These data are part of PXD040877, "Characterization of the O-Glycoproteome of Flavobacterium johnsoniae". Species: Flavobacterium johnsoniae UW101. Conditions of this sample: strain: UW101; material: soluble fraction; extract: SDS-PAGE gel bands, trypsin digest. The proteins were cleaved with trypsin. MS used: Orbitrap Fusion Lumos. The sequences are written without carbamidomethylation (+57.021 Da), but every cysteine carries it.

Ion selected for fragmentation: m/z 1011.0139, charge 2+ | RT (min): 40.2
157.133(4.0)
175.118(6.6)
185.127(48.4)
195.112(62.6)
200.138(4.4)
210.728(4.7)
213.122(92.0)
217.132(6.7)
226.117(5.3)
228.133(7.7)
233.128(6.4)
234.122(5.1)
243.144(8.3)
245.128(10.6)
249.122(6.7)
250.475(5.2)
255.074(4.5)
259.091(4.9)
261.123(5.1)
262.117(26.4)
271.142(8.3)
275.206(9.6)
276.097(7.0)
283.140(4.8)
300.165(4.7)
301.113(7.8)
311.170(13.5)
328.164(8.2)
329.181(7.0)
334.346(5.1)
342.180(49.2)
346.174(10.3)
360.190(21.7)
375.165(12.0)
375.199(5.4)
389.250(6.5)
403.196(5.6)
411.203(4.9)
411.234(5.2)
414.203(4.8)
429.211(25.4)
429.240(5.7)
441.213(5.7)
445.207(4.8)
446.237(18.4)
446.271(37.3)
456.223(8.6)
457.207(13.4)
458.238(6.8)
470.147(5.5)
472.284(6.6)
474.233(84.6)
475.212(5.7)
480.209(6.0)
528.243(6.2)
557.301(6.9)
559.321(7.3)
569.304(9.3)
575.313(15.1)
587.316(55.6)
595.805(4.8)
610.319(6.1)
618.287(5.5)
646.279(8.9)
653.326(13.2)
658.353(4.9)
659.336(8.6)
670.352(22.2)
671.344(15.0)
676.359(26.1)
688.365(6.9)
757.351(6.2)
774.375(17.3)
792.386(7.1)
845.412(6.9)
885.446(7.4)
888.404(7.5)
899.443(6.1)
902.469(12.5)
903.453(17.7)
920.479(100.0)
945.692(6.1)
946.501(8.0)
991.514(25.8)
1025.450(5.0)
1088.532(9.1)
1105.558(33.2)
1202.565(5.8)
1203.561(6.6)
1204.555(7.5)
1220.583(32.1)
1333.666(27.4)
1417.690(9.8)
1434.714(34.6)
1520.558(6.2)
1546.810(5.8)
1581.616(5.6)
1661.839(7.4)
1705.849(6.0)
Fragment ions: 275.206: y2 | 389.250: y3 | 446.271: y4 | 575.313: y5 | 676.359: y6 | 920.479: y8 | 991.514: y9 | 1105.558: y10 | 1220.583: y11 | 1333.666: y12 | 1434.714: y13 | 1661.839: y15 | 213.122: b2 | 360.190: b3 | 474.233: b4 | 587.316: b5 | 688.365: b6 | 429.240: y4-NH3 | 557.301: y5-H2O | 658.353: y6-H2O | 659.336: y6-NH3 | 902.469: y8-H2O | 903.453: y8-NH3 | 1088.532: y10-NH3 | 1202.565: y11-H2O | 1203.561: y11-NH3 | 1417.690: y13-NH3 | 195.112: b2-H2O | 342.180: b3-H2O | 456.223: b4-H2O | 457.207: b4-NH3 | 569.304: b5-H2O | 670.352: b6-H2O | 899.443: b8-NH3 | 185.127: a2 | 446.237: a4 | 559.321: a5 | 200.138: NL-CO internal | 217.132: PF-CO internal | 228.133: NL internal | 234.122: FN-CO internal | 243.144: NK internal | 245.128: PF internal | 249.122: FT internal | 262.117: FN internal | 283.140: NAP internal | 300.165: GNK internal | 301.113: DNA internal | 311.170: NLT-H2O internal | 328.164: PFT-H2O internal | 329.181: NLT internal | 346.174: PFT internal | 375.199: FNL internal | 429.211: EGNK internal | 646.279: PFTEGN internal | 1204.555: y11-NH3+i
Possible identities: {"[Delta:H(2)C(2)]-VSFNLTLDNAPFTEGNKK": "90%"}
Modifications: an acetaldehyde adduct on the N-terminus
Calculated mass: 2020.0266 Da
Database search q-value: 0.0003
Protein's organism: Flavobacterium johnsoniae
Order not fixed by the main ion series: V1-S2, P11-F12